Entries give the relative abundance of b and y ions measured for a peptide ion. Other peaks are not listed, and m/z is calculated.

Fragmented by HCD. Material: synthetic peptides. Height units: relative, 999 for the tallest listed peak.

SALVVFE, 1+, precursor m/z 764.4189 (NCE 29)
159.076[20] [b2]  272.160[470] [b3]  295.129[120] [y2]  371.229[999] [b4]  394.197[130] [y3]
470.297[619] [b5]  493.266[50] [y4]  617.366[130] [b6]

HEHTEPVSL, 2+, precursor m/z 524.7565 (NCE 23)
110.071[20] [immonium H]  132.102[110] [y1]  219.134[999] [y2]  267.109[20] [b2]  317.633[60] [b5 2+]
318.202[20] [y3]  366.159[629] [b6 2+]  404.168[40] [b3]  415.255[519] [y4]  415.693[909] [b7 2+]
459.209[789] [b8 2+]  505.215[50] [b4]  544.298[20] [y5]  634.258[809] [b5]  731.311[30] [b6]
830.379[819] [b7]  917.411[80] [b8]

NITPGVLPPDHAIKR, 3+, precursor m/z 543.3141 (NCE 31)
175.119[90] [y1]  228.134[470] [b2]  312.701[50] [y5 2+]  329.182[260] [b3]  416.298[20] [y3]
418.741[60] [y7 2+]  467.267[809] [y8 2+]  487.335[10] [y4]  523.809[170] [y9 2+]  573.343[40] [y10 2+]
601.854[120] [y11 2+]  624.394[150] [y5]  650.380[529] [y12 2+]  700.904[250] [y13 2+]  739.421[10] [y6]
836.474[180] [y7]  933.526[999] [y8]  1046.611[120] [y9]  1202.700[40] [y11]

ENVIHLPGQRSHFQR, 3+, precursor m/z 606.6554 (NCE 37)
175.119[140] [y1]  244.093[410] [b2]  297.156[120] [b5 2+]  303.178[10] [y2]  343.161[170] [b3]
450.246[20] [y3]  508.263[30] [y8 2+]  556.789[999] [y9 2+]  587.305[50] [y4]  593.304[40] [b5]
613.331[539] [y10 2+]  674.337[70] [y5]  681.861[819] [y11 2+]  738.403[430] [y12 2+]  787.937[120] [y13 2+]
844.958[10] [y14 2+]  1112.571[70] [y9]

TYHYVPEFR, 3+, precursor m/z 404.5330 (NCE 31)
175.119[210] [y1]  274.645[450] [y4 2+]  322.187[859] [y2]  402.177[819] [b3]  451.230[440] [y3]
548.283[999] [y4]  565.241[200] [b4]  647.351[50] [y5]  810.414[90] [y6]

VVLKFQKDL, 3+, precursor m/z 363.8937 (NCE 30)
132.102[210] [y1]  199.144[260] [b2]  247.129[210] [y2]  375.224[839] [y3]  389.727[979] [y6 2+]
446.269[529] [y7 2+]  495.803[210] [y8 2+]  503.282[120] [y4]  650.351[869] [y5]  778.446[999] [y6]
891.530[130] [y7]

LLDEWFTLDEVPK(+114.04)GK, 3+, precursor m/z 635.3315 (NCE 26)
204.134[30] [y2]  227.175[110] [b2]  272.166[150] [y4 2+]  321.700[30] [y5 2+]  342.202[30] [b3]
443.735[30] [y7 2+]  446.272[20] [y3]  471.245[30] [b4]  500.277[20] [y8 2+]  543.325[999] [y4]
550.801[20] [y9 2+]  624.335[20] [y10 2+]  642.393[110] [y5]  657.324[70] [b5]  717.375[40] [y11 2+]
771.436[90] [y6]  781.896[20] [y12 2+]  804.393[100] [b6]  839.410[170] [y13 2+]  886.463[240] [y7]
895.952[60] [y14 2+]  905.440[70] [b7]  999.547[70] [y8]  1018.524[30] [b8]  1100.595[60] [y9]
1133.551[70] [b9]  1247.663[30] [y10]  1262.594[130] [b10]  1361.662[10] [b11]

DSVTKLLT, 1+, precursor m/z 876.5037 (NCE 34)
120.066[20] [y1]  203.066[90] [b2]  233.150[20] [y2]  302.135[170] [b3]  403.182[549] [b4]
474.329[180] [y4]  531.277[230] [b5]  575.376[80] [y5]  644.361[999] [b6]  757.445[300] [b7]

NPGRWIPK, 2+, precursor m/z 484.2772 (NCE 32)
147.113[180] [y1]  212.103[30] [b2]  244.166[999] [y2]  306.156[30] [b5 2+]  357.250[10] [y3]
362.698[40] [b6 2+]  378.729[20] [y6 2+]  411.224[30] [b7 2+]  425.226[90] [b4]  427.256[410] [y7 2+]
611.305[220] [b5]  699.430[10] [y5]  724.389[739] [b6]  756.452[90] [y6]  853.504[70] [y7]

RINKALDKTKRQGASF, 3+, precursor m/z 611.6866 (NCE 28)
406.243[250] [b7 2+]  470.290[500] [b8 2+]  511.791[999] [y9 2+]  520.814[250] [b9 2+]  584.862[250] [b10 2+]
790.971[125] [b14 2+]  793.432[125] [y7]  811.478[624] [b7]  894.479[250] [y8]

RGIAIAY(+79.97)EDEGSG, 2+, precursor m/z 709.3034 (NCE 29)
163.071[360] [y2]  220.093[230] [y3]  327.214[120] [b3]  349.135[40] [y4]  398.251[210] [b4]
413.205[90] [b7 2+]  464.162[30] [y5]  477.726[30] [b8 2+]  511.335[939] [b5]  535.239[80] [b9 2+]
582.372[759] [b6]  599.761[100] [b10 2+]  628.271[110] [b11 2+]  671.787[140] [b12 2+]  825.402[579] [b7]
954.444[480] [b8]  1069.471[839] [b9]  1198.514[999] [b10]  1255.535[500] [b11]